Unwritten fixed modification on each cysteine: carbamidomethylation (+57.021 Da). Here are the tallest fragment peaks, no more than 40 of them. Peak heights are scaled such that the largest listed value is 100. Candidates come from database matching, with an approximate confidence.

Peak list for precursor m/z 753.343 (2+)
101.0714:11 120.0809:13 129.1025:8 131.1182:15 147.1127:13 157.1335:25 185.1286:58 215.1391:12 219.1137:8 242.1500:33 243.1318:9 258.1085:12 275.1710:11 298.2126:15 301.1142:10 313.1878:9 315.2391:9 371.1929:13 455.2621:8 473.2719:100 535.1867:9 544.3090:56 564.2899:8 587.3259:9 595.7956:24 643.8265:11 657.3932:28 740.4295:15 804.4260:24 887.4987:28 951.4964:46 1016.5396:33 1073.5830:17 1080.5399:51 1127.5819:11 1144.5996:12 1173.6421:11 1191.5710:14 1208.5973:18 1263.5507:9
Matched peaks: 147.1127 (y1+ +K); 1263.5507 (y11+); 243.1318 (b2+ +LE); 129.1025 (y1-H2O+); 215.1391 (a2+); 120.0809 (immonium F)
Suggested sequence: LEDDGETTGFFFK, 60%

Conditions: The digesting enzyme was trypsin. Fragmentation mode: HCD.